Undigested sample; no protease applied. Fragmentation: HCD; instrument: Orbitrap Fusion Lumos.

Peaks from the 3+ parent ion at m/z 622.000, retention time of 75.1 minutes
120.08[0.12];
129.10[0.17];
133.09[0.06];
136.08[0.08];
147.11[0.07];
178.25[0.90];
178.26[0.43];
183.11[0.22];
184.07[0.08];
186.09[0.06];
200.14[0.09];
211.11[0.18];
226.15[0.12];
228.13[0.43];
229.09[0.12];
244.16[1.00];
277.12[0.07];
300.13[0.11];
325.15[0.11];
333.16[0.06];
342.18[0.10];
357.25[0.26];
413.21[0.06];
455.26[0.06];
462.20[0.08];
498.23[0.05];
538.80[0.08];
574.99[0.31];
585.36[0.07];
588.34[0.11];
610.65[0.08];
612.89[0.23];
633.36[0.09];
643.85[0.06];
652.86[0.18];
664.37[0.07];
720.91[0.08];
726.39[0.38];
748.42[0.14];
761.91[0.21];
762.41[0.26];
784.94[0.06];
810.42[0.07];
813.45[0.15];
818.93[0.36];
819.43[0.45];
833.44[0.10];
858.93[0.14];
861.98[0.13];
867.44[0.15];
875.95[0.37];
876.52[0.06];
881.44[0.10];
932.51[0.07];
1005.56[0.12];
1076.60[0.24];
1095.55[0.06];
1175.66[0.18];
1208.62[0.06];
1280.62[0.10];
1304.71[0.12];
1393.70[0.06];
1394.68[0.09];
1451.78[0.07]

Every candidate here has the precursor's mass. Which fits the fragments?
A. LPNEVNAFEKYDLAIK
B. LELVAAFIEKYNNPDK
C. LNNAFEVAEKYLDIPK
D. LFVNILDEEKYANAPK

C
A count of matched b and y ions gives 2 for A, 2 for B, 21 for C and 3 for D.

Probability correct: 0.99
Explained peaks: imm F = 120.08 | y1-H2O = 129.10 | imm Y = 136.08 | y1 = 147.11 | int NA = 186.09 | a2 = 200.14 | b2-NH3 = 211.11 | y2-H2O = 226.15 | b2 = 228.13 | int NN = 229.09 | y2 = 244.16 | int FE = 277.12 | int NNA = 300.13 | b3-NH3 = 325.15 | int NAF = 333.16 | b3 = 342.18 | y3 = 357.25 | b4 = 413.21 | int NAFE = 462.20 | y9²⁺ = 538.80 | y5 = 585.36 | y10²⁺ = 588.34 | y11-H2O²⁺ = 643.85 | y11²⁺ = 652.86 | y12²⁺ = 726.39 | y6 = 748.42 | y13²⁺ = 761.91 | y13²⁺ M+1 = 762.41 | y14-NH3²⁺ = 810.42 | y14²⁺ = 818.93 | y14²⁺ M+1 = 819.43 | y15-NH3²⁺ = 867.44 | y15²⁺ = 875.95 | y7 = 876.52 | y8 = 1005.56 | y9 = 1076.60 | y10 = 1175.66 | y11 = 1304.71 | y12 = 1451.78